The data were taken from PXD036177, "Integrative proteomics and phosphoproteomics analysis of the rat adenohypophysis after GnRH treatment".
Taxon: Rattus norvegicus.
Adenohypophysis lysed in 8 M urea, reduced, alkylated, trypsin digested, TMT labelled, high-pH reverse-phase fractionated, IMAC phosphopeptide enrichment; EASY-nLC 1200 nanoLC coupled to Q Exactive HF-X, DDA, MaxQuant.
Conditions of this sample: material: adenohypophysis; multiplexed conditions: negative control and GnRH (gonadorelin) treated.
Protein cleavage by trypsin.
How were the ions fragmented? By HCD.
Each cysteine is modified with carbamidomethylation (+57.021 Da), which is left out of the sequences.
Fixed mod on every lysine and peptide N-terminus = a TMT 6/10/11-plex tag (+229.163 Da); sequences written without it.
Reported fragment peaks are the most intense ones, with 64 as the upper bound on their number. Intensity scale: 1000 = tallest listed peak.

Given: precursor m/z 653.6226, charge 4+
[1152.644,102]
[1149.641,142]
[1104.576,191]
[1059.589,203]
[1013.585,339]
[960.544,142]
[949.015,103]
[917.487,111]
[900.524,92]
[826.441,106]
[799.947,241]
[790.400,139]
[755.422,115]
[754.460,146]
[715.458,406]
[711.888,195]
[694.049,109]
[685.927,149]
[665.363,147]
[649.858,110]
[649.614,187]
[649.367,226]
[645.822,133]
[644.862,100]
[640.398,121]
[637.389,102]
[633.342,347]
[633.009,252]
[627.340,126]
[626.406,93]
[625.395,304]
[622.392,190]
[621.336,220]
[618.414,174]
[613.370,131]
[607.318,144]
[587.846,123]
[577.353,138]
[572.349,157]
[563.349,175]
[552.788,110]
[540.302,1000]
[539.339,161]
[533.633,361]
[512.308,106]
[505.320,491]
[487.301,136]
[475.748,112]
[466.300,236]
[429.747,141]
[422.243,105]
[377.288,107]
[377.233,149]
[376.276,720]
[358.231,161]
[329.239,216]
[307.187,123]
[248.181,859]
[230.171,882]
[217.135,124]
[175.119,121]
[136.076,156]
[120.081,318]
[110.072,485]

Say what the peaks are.
y1 +K: 376.276
y2 +E: 505.320
y3 +L: 618.414
y4 +P: 715.458
y4^2+: 358.231
y7 +PSN: 1013.585
y8^2+ +K: 685.927
y9^2+ +H: 754.460
b1 +V: 329.239
b2 +H: 466.300
b3 +F: 613.370
b3^2+: 307.187
b7: 1104.576
b7^2+: 552.788
b9^2+ +HK: 799.947
b9^3+: 533.633
b12^2+ +PSN: 949.015
b12^3+: 633.009
b13^3+ +P: 665.363
y2-H2O: 487.301
b5-H2O^2+: 422.243
p-NH3^4+: 649.367
H immonium: 110.072
F immonium: 120.081
cleaved tag: 230.171
b12^3+ iso1: 633.342
p-NH3^4+ iso1: 649.614

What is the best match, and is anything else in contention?
VHFFTQDHKPSNPLEK (confidence 99%)

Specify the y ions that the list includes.
y1, y2, y3, y4, y7, y8 and y9.

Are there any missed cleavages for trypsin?
None present.